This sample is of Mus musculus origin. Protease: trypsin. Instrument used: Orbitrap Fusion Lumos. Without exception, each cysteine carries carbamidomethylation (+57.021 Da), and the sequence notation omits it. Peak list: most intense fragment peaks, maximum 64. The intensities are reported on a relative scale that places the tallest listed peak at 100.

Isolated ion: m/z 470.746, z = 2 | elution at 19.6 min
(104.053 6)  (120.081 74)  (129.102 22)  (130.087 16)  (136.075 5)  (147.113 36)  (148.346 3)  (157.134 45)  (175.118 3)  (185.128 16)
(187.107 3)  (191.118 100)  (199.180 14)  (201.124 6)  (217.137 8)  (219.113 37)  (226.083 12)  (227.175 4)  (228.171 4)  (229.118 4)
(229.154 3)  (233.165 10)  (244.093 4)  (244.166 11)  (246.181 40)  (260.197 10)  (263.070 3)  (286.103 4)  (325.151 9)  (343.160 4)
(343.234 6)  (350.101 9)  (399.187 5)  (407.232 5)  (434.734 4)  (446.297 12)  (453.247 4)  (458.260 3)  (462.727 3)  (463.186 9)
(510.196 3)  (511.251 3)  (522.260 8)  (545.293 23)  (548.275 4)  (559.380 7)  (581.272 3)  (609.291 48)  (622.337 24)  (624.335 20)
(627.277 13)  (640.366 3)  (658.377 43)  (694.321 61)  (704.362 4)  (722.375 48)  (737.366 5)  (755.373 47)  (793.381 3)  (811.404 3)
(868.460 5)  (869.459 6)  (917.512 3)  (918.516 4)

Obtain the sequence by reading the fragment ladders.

With a charge of 2+, the precursor at m/z 470.746 amounts to 939.477 Da as a neutral molecule.

y ions: C-terminus first, starting mass water plus a proton (19.018):
y1 147.113: +128.095 = K
y2 260.197: +113.084 = L/I
y3 407.232: +147.035 = M(+15.99)
y4 522.260: +115.028 = D
y5 609.291: +87.031 = S
y6 722.375: +113.084 = L/I
Difference between MH+ and the last y ion: 218.11 = a gap that could be A + F

Partial sequence: <218.11>LSDM[Oxidation]LK. Leu and Ile weigh the same, so both are written L.

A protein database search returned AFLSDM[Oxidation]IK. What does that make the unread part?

AF accounts for the 218.11 gap (calc. 218.106).
The whole peptide comes to 939.474 Da, against 939.477 measured.

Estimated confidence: high
Fragment assignments: 147.11 -> y1 | 260.20 -> y2 | 407.23 -> y3 | 522.26 -> y4 | 609.29 -> y5 | 722.38 -> y6 | 219.11 -> b2 | 129.10 -> y1-H2O | 130.09 -> y1-NH3 | 343.23 -> y3-CH4SO | 458.26 -> y4-CH4SO | 545.29 -> y5-CH4SO | 658.38 -> y6-CH4SO | 704.36 -> y6-H2O | 191.12 -> a2 | 201.12 -> LS internal | 263.07 -> DM[Oxidation] internal | 350.10 -> SDM[Oxidation] internal | 463.19 -> LSDM[Oxidation] internal | 104.05 -> imm M | 120.08 -> imm F